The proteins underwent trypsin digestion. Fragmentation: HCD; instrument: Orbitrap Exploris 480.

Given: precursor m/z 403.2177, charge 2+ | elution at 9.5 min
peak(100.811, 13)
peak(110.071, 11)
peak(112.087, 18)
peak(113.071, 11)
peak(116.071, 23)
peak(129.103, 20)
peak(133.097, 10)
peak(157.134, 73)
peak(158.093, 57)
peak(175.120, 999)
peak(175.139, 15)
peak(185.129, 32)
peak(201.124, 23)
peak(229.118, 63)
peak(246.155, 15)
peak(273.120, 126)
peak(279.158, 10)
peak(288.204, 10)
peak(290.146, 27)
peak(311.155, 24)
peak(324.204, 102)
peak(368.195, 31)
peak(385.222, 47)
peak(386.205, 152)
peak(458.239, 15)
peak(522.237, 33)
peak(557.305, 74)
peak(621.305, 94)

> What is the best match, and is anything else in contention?
AIVM(ox)EAR
Posterior probability: 0.95

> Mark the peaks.
y1: 175.120
y2: 246.155
y4: 522.237
y5: 621.305
y5²⁺: 311.155
b2: 185.129
y1-NH3: 158.093
y4-CH4SO: 458.239
y5-CH4SO: 557.305
y5-CH4SO²⁺: 279.158
a2: 157.134
imm R-NH3: 112.087

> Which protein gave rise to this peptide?
ATP-dependent 6-phosphofructokinase (pfkA, Q72AD6, Nitratidesulfovibrio vulgaris), residues 97 to 103.